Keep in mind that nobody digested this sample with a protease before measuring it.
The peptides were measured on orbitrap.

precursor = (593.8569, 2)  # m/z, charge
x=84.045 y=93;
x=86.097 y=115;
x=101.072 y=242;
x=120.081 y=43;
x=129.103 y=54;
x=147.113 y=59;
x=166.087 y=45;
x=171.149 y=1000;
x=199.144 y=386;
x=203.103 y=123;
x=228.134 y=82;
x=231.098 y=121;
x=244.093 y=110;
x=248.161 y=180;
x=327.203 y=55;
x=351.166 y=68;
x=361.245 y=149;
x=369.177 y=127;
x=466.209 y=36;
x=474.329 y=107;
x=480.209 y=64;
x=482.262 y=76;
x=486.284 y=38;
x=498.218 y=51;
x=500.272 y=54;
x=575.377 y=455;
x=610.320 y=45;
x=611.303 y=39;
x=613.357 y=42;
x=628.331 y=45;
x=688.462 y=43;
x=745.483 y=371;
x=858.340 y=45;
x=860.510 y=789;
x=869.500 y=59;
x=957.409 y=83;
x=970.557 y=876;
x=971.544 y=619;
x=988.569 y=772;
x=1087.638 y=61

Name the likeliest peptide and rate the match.
VVQDGITLITK - 99%

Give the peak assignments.
a2 at 171.149 | y9-H2O at 970.557 | y8 at 860.510 | y9 at 988.569 | y9-NH3 at 971.544 | y5 at 575.377 | b2 at 199.144 | y7 at 745.483 | Q immonium at 101.072 | y2 at 248.161 | y3 at 361.245 | L/I immonium at 86.097 | QD internal at 244.093 | y4 at 474.329 | Q-NH3 immonium at 84.045 | VQ internal at 228.134 | y10 at 1087.638 | y1 at 147.113 | b3 at 327.203 | y1-H2O at 129.103 | y6 at 688.462

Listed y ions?
y1, y2, y3, y4, y5, y6, y7, y8, y9 and y10.

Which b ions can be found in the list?
b2 and b3.

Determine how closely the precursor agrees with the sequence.
The theoretical m/z is 593.8557, which gives an error of +2.0 ppm.